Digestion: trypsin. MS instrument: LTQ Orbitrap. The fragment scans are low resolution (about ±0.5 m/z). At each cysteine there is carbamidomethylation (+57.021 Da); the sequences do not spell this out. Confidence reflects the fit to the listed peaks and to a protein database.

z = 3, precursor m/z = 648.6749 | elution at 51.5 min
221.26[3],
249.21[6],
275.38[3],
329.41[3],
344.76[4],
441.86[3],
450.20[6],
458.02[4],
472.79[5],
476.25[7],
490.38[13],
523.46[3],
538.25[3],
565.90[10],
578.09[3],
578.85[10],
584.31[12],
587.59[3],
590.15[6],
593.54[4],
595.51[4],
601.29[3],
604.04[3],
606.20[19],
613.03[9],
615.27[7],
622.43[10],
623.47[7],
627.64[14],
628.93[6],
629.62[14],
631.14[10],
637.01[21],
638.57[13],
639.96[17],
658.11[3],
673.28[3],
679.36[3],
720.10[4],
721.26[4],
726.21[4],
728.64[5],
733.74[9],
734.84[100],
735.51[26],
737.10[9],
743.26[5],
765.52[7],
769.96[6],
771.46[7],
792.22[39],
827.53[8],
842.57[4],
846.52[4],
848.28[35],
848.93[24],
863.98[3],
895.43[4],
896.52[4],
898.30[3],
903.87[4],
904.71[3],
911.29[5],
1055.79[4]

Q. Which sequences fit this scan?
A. FTLNPNTTGVQNPHIER(+6.02) [99%]

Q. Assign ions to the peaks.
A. 734.84 -> y13(2+) | 792.22 -> y14(2+) | 848.28 -> y15(2+) | 629.62 -> y11(2+) | 490.38 -> y13(3+) | 578.85 -> y10(2+) | 476.25 -> b4 | 249.21 -> b2 | 523.46 -> b10(2+)

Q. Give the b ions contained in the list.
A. b2, b4 and b10.

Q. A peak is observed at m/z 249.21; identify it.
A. m/z: 249.21 | Ion: b2 | Description: the first 2 residues (FT), charge 1+